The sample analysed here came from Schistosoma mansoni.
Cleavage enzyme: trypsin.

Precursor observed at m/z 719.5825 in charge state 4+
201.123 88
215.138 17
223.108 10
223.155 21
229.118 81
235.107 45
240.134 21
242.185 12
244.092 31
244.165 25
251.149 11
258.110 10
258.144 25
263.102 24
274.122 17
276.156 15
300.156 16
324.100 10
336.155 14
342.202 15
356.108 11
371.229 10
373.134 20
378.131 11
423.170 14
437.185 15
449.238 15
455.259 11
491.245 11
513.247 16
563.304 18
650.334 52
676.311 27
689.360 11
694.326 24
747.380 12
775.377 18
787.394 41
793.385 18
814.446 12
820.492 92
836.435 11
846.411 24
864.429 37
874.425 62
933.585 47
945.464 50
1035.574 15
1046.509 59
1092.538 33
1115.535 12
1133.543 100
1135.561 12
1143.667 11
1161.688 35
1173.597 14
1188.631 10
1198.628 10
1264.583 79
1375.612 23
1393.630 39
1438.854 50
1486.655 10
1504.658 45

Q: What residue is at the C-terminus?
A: Lysine (K)

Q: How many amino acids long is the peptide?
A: Residues: 25.

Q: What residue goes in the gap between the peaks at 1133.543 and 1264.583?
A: The observed gap, 131.040, agrees with the residue mass of methionine (M), 131.040.

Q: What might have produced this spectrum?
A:
#1 EKLC(+57.02)YVALDFDQEMSTASHSSSLEK | 99%

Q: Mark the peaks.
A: 201.123 is int(SL); 229.118 is int(LD); 235.107 is int(DF-CO); 240.134 is b2-H2O; 242.185 is int(KL); 244.092 is int(DQ); 258.110 is int(QE); 258.144 is b2; 263.102 is int(DF); 274.122 is int(LC(+57.02)); 276.156 is y2; 300.156 is int(ALD); 324.100 is int(C(+57.02)Y); 371.229 is b3; 373.134 is int(DQE); 378.131 is int(DFD); 423.170 is int(C(+57.02)YV); 437.185 is int(LC(+57.02)Y); 513.247 is b4-H2O; 563.304 is y5; 650.334 is y6; 676.311 is b5-H2O; 694.326 is b5; 775.377 is b6-H2O; 787.394 is y7; 793.385 is b6; 836.435 is a7; 846.411 is b7-H2O; 864.429 is b7; 874.425 is y8; 945.464 is y9; 1046.509 is y10; 1092.538 is b9; 1115.535 is y11-H2O; 1133.543 is y11; 1264.583 is y12; 1375.612 is y13-H2O; 1393.630 is y13; 1504.658 is y14-NH3

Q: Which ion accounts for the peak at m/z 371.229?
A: The signal at m/z 371.229 corresponds to b3, namely the first 3 residues (EKL), charge 1+.